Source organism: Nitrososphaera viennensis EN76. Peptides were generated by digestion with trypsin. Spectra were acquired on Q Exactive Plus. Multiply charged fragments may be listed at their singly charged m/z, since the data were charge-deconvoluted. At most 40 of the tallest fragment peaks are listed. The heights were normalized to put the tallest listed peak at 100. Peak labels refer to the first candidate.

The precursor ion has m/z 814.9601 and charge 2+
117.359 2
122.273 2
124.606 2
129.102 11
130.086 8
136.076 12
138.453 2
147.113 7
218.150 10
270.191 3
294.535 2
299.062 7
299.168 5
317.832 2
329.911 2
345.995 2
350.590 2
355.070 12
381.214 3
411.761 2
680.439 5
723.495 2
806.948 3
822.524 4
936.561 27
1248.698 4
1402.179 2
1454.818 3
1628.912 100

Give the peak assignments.
- 129.102: y1-H2O
- 130.086: y1-NH3
- 136.076: imm(Y)
- 147.113: y1
- 218.150: y2
- 270.191: b2
- 381.214: y3
- 411.761: b8 2+
- 680.439: b6
- 822.524: b8
- 936.561: b9
- 1248.698: b12
- 1454.818: y14-H2O
- 1628.912: p

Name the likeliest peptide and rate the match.
  RLPTVLAANPTNYAK (prob. 99%)

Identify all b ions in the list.
b2, b6, b8, b9 and b12.

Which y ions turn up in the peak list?
y1, y2 and y3.